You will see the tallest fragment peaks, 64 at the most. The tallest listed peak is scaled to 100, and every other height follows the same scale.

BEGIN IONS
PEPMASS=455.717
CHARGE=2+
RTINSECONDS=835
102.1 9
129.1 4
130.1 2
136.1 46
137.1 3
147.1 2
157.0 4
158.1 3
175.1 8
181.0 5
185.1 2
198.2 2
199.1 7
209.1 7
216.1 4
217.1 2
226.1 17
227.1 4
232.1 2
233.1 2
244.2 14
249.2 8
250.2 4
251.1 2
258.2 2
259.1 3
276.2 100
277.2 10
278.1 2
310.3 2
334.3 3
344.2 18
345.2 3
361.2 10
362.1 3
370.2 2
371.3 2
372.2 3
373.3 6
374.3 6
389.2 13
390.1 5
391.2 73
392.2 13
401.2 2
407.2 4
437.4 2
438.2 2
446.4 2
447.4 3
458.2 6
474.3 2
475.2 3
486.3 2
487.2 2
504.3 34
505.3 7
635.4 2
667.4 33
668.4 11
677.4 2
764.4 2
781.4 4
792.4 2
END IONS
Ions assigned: 175.1 = y1, 276.2 = y2, 391.2 = y3, 504.3 = y4, 667.4 = y5, 334.3 = y5++, 781.4 = y6, 244.2 = b2, 407.2 = b3, 157.0 = y1-H2O, 258.2 = y2-H2O, 259.1 = y2-NH3, 373.3 = y3-H2O, 374.3 = y3-NH3, 764.4 = y6-NH3, 226.1 = b2-H2O, 389.2 = b3-H2O, 102.1 = a1, 216.1 = a2, 136.1 = imm Y, 392.2 = y3 M+1, 505.3 = y4 M+1, 668.4 = y5 M+1
Suggested sequence: ENYIDTR
Est. probability: 99%
Competing matches: -
Mods: none; Calculated mass: 909.4192 Da; Bonds covered: 6 of 6; From protein: ThiJ/PfpI domain protein (Ccel_2090, B8I402); Position in protein: 141-147; Neutral mass: 909.419 Da

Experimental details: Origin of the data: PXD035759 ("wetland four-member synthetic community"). Conditions of this sample: organism: Ruminiclostridium cellulolyticum + Desulfovibrio vulgaris + Methanospirillum hungatei + Methanosaeta concilii; strain: H10 + Hildenborough + JF-1 + GP6; material: cells (quad-culture cell pellet); medium: modified VM medium with 10 g/L cellulose. The digest was prepared with trypsin. Peptides were fragmented with HCD and the spectra were recorded on LTQ Orbitrap Elite. Fragment m/z values are accurate only to about 0.5.